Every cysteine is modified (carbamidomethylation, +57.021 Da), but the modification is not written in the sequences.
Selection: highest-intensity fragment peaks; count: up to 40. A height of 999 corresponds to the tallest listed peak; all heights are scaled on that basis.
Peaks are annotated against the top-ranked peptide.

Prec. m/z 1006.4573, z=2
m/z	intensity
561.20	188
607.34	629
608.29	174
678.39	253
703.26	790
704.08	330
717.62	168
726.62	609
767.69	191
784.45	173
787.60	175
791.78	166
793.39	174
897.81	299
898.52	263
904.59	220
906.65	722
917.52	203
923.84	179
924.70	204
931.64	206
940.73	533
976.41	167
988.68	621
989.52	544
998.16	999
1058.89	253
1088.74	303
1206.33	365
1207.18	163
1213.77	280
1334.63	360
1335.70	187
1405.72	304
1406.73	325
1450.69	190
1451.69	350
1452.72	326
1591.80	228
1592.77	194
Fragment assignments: {"b6": 561.20, "b7-H2O": 703.26, "b7-H2O iso1": 704.08, "y13++": 726.62, "y7": 793.39, "y17++": 906.65, "b18++": 940.73, "y9-NH3": 976.41, "y13": 1451.69, "y13 iso1": 1452.72, "b16": 1591.80, "b16 iso1": 1592.77}
ID: TVSGTDCVAKEATEAAKCN
Certainty: leaning
Lower-ranked matches: nothing close
Observed mass: 2010.900 Da

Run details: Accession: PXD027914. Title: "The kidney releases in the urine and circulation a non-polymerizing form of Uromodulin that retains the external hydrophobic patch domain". The sample under study is from Homo sapiens. Enzyme: chymotrypsin. Fragmentation was done with CID. Expect fragment mass errors of up to 0.5 m/z.